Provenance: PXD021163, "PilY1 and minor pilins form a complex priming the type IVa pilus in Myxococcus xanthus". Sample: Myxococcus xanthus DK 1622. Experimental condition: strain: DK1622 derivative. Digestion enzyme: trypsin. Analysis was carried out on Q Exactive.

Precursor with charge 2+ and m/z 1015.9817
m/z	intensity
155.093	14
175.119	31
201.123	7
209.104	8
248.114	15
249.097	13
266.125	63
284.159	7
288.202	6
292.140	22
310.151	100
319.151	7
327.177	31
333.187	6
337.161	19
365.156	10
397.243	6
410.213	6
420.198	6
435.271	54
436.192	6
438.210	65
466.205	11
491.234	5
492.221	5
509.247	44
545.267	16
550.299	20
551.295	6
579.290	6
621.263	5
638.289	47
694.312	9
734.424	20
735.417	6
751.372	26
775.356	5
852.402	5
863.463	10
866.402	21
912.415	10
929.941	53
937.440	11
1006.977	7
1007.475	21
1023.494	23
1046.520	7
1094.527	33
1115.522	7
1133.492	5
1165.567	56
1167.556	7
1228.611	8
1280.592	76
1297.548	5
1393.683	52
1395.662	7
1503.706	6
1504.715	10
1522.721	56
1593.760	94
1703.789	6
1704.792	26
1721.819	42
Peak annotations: 175.119 -> y1 +R; 288.202 -> y2 +I; 435.271 -> y3 +F; 550.299 -> y4 +D; 734.424 -> y6 +AI; 863.463 -> y7 +E; 1023.494 -> y8 +C[Carbamidomethyl]; 1094.527 -> y9 +A; 1165.567 -> y10 +A; 1280.592 -> y11 +D; 1393.683 -> y12 +I; 1522.721 -> y13 +E; 1593.760 -> y14 +A; 1721.819 -> y15 +Q; 929.941 -> y16(2+) +H; 310.151 -> b3 +TAH; 438.210 -> b4 +Q; 509.247 -> b5 +A; 638.289 -> b6 +E; 751.372 -> b7 +I; 866.402 -> b8 +D; 937.440 -> b9 +A; 1297.548 -> b12 +AC[Carbamidomethyl]E; 1504.715 -> y13-18; 1704.792 -> y15-17; 852.402 -> y15-18(2+); 292.140 -> b3-18; 420.198 -> b4-18; 491.234 -> b5-18; 492.221 -> b5-17; 621.263 -> b6-17; 410.213 -> a4; 1006.977 -> prec-18(2+); 1007.475 -> prec-17(2+); 209.104 -> int(AH); 266.125 -> int(HQ); 337.161 -> int(AHQ); 466.205 -> int(HQAE)
Interpretation: TAHQAEIDAAC[Carbamidomethyl]EAIDFIR 99%
Modifications: carbamidomethylation on C11; Elemental formula: C86H135N25O30S; Precursor error: -1.9 ppm; Bonds covered: 15 of 17; From protein: L-glutamate gamma-semialdehyde dehydrogenase (pruA, Q1CZZ5); Residues: 133-150; Measured neutral mass: 2029.949 Da; Order not fixed by the main ion series: T1-A2, A13-I14